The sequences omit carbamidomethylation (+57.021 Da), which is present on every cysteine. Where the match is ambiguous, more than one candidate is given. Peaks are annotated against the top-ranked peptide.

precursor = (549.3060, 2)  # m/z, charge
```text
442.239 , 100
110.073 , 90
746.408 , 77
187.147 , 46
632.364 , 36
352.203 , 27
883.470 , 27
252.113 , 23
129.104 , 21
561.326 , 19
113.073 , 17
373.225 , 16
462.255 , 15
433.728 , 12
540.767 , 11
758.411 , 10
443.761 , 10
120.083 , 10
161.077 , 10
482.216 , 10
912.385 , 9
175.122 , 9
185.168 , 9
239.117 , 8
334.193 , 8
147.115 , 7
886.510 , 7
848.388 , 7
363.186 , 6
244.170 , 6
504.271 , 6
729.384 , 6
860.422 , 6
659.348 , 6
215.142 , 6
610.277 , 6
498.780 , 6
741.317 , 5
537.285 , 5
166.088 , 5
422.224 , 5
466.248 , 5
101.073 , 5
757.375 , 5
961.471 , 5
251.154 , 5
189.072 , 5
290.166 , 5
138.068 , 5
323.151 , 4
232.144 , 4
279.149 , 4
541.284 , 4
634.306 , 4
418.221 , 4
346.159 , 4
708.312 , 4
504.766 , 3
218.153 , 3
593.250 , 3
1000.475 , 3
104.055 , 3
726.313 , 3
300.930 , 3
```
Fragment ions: 104.06 (imm M); 110.07 (imm H); 161.08 (MG-CO internal); 175.12 (y1); 187.15 (a2); 189.07 (MG internal); 215.14 (b2); 232.14 (y2); 251.15 (IH internal); 252.11 (HN internal); 323.15 (HNA internal); 334.19 (b3-H2O); 346.16 (y3-NH3); 352.20 (b3); 363.19 (y3); 422.22 (HNAV internal); 433.73 (y8-NH3^2); 442.24 (y8^2); 462.26 (y4); 466.25 (b4); 498.78 (y9^2); 537.29 (b5); 561.33 (y5); 632.36 (y6); 729.38 (y7-NH3); 746.41 (y7); 883.47 (y8)
Hits:
1. TIHNAVVMGR (0.99)
Calculated monoisotopic mass: 1096.5811 Da
Mass error: +14.8 ppm
Intensity explained: 69%
Bond coverage: 9 of 9
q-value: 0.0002
Neutral mass: 1096.597 Da

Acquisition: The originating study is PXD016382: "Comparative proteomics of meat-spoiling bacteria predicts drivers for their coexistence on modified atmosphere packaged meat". Sample conditions: material: bacterial cells; medium: meat simulation medium; time: exponential growth phase. Protein digestion was performed with trypsin. Fragmentation: HCD; instrument: Q Exactive HF-X.